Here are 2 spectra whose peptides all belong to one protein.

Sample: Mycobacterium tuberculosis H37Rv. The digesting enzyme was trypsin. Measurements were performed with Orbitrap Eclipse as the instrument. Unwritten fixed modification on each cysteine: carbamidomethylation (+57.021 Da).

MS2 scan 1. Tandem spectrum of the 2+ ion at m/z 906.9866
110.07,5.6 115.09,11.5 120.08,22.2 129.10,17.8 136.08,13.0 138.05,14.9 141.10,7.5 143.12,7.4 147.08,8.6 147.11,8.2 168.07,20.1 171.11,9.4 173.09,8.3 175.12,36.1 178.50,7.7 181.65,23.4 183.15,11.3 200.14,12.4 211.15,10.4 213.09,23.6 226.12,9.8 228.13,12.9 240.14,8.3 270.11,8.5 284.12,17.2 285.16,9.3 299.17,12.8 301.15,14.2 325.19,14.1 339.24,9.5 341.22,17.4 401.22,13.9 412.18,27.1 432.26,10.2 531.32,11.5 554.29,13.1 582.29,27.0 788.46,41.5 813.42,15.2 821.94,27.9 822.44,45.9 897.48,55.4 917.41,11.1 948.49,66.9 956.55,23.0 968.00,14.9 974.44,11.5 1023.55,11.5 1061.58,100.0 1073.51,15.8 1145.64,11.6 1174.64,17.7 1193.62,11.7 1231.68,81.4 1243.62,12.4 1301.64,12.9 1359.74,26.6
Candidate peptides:
1. GLPDAQGILCGSIVSGLR (very strong)
Fragment annotation:
143.12,a2
171.11,b2
175.12,y1
183.15,int LP-CO
211.15,int LP
213.09,int PD
284.12,int PDA
299.17,int QGI
412.18,int PDAQ
432.26,y4
531.32,y5
554.29,a6
582.29,b6
788.46,y8
813.42,y16-NH3++
948.49,y9
1061.58,y10
1231.68,y12
1359.74,y13

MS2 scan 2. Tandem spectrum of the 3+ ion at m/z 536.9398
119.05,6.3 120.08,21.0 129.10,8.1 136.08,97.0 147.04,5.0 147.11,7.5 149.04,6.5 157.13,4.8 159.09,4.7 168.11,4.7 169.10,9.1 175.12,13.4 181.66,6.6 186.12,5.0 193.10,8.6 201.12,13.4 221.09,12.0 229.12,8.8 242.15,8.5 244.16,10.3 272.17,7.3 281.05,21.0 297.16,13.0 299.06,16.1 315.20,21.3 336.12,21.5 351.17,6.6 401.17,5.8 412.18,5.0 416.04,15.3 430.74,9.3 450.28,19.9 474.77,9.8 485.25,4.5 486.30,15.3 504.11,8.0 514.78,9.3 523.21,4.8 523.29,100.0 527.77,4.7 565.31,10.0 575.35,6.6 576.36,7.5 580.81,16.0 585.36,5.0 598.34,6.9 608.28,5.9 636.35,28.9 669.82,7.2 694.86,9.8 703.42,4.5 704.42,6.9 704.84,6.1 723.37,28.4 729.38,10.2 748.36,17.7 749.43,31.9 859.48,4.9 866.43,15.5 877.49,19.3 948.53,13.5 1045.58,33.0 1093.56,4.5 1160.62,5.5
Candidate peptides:
1. YGDLDPAQLADKFR (very strong)
Fragment annotation:
120.08,Imm-F
136.08,Imm-Y
169.10,int PA
175.12,y1
193.10,a2
201.12,int DL-CO
221.09,b2
229.12,int DL
242.15,int QL
297.16,int PAQ
336.12,b3
401.17,int GDLD
412.18,int DPAQ
430.74,y7-NH3++
450.28,y3
474.77,y8++
514.78,y9-NH3++
523.29,y9++
565.31,y4
580.81,y10++
636.35,y5
694.86,y12++
723.37,y13++
749.43,y6
859.48,y7-H2O
877.49,y7
948.53,y8
1045.58,y9
1160.62,y10

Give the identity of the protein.
Probable glutamine synthetase GlnA3 (Glutamine synthase) (GS-I) (glnA3, O07752).

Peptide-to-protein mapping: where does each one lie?
GLPDAQGILCGSIVSGLR (282-299), YGDLDPAQLADKFR (432-445).

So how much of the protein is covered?
Residues covered: 32; residues in the protein: 450; coverage: 7%.